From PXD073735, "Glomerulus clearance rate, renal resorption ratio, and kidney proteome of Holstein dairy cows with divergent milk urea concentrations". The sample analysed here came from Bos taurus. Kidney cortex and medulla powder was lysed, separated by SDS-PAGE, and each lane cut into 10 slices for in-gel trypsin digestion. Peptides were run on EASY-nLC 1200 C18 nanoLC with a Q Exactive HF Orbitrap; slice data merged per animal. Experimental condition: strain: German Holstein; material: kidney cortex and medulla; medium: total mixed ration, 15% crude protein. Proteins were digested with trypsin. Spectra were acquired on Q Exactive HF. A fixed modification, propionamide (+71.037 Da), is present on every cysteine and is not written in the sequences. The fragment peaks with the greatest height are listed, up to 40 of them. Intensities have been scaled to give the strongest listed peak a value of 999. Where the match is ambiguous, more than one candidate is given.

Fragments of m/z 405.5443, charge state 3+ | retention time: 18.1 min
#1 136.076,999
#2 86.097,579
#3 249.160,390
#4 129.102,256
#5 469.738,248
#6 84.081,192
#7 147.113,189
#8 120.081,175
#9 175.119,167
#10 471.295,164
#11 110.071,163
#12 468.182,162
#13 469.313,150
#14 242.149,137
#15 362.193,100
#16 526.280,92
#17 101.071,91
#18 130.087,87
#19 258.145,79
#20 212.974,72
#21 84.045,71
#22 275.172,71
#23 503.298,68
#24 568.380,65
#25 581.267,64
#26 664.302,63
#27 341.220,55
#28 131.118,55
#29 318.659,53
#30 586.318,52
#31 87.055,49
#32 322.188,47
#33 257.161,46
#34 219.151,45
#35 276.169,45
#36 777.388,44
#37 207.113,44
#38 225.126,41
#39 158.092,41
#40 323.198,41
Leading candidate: YLGGTHDPVQK
ID confidence: almost certain, 99%
Modified residues: none
Matched intensity: 70%
Bond coverage: 7 of 10
Protein: Carboxylic ester hydrolase (BREH1, F6RL89)
Location: 403-413
Organism: Bos taurus
Matched peaks: 147.11 y1, 275.17 y2, 471.30 y4, 586.32 y5, 362.19 y6++, 469.74 y9++, 526.28 y10++, 129.10 y1-H2O, 130.09 y1-NH3, 257.16 y2-H2O, 258.15 y2-NH3, 249.16 a2, 84.05 Imm-Q-NH3, 84.08 Imm-K-NH3, 86.10 Imm-L/I, 101.07 Imm-Q, 110.07 Imm-H, 136.08 Imm-Y